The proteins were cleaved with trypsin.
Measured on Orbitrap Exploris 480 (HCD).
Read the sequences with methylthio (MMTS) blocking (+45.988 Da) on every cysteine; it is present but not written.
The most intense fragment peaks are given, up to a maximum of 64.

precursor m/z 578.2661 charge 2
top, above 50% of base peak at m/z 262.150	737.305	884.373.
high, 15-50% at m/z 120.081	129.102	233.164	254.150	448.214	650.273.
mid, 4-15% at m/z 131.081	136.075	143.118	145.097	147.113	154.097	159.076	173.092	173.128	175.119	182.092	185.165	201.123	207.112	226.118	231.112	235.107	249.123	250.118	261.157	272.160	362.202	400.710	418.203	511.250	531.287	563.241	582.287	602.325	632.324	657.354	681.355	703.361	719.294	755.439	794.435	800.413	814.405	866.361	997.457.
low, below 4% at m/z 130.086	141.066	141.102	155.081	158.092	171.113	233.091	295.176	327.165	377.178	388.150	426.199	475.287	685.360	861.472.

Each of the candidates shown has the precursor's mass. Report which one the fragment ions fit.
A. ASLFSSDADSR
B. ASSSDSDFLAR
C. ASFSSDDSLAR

ASLFSSDADSR, choice A. The b and y ions that match come to 11 for A, 3 for B and 3 for C.

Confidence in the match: high
Annotation: 120.081 is Imm-F; 131.081 is a2; 141.066 is b2-H2O; 158.092 is y1-NH3; 159.076 is b2; 173.128 is internal-SL-CO; 175.119 is y1; 201.123 is internal-SL; 207.112 is internal-FS-CO; 233.164 is internal-LF-CO; 235.107 is internal-FS; 254.150 is b3-H2O; 261.157 is internal-LF; 262.150 is y2; 272.160 is b3; 377.178 is y3; 448.214 is y4; 563.241 is y5; 650.273 is y6; 719.294 is y7-H2O; 737.305 is y7; 866.361 is y8-H2O; 884.373 is y8; 997.457 is y9